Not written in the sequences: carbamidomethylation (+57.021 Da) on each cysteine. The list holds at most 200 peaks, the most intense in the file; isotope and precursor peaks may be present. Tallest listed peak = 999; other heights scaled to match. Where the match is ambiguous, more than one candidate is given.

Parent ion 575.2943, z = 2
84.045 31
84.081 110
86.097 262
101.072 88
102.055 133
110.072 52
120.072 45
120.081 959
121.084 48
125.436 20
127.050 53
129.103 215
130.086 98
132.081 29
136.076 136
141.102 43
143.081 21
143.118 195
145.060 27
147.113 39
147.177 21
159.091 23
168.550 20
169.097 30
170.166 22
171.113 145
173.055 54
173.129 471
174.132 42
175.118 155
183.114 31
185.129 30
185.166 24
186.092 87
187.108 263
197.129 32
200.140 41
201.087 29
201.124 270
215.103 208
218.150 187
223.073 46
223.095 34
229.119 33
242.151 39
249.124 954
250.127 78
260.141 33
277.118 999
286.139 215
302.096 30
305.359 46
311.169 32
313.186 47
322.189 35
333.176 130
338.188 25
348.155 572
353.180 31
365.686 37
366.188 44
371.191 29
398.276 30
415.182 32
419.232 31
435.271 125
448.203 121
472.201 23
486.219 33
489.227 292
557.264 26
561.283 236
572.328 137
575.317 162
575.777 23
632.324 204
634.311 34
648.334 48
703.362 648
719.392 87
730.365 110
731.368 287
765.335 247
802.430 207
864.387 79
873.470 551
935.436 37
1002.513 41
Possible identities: {"FEAVAALDDAK": 0.99}
Residues the ladder does not order: none
Interpreted peaks: {"84.045": "E-H2O immonium", "84.081": "K-NH3 immonium", "86.097": "L/I immonium", "102.055": "E immonium", "120.081": "F immonium", "121.084": "F immonium M+1", "129.103": "y1-H2O+", "130.086": "y1-NH3+", "143.081": "internal AA", "143.118": "internal AV-CO", "147.113": "y1+", "171.113": "internal AV", "185.129": "internal AL", "200.140": "y2-H2O+", "201.087": "internal EA", "201.124": "y2-NH3+", "218.150": "y2+", "229.119": "internal LD", "242.151": "internal AVA", "249.124": "a2+", "250.127": "a2+ M+1", "277.118": "b2+", "302.096": "internal DDA", "313.186": "internal AVAA", "333.176": "y3+", "348.155": "b3+", "371.191": "internal EAVA", "415.182": "internal ALDD", "448.203": "y4+", "561.283": "y5+", "632.324": "y6+", "703.362": "y7+", "802.430": "y8+", "873.470": "y9+", "1002.513": "y10+"}

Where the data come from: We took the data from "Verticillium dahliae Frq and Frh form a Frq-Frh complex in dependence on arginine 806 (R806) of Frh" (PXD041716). The material is from Verticillium dahliae JR2. Recorded for this sample: strain: JR2; material: mycelium; medium: simulated xylem medium; time: 2 days; extract: GFP pull-down eluate. Proteolysis: trypsin. For these measurements the instrument was Q Exactive HF. These are deconvoluted peaks, so an ion of higher charge, the precursor included, can appear at its 1+ m/z.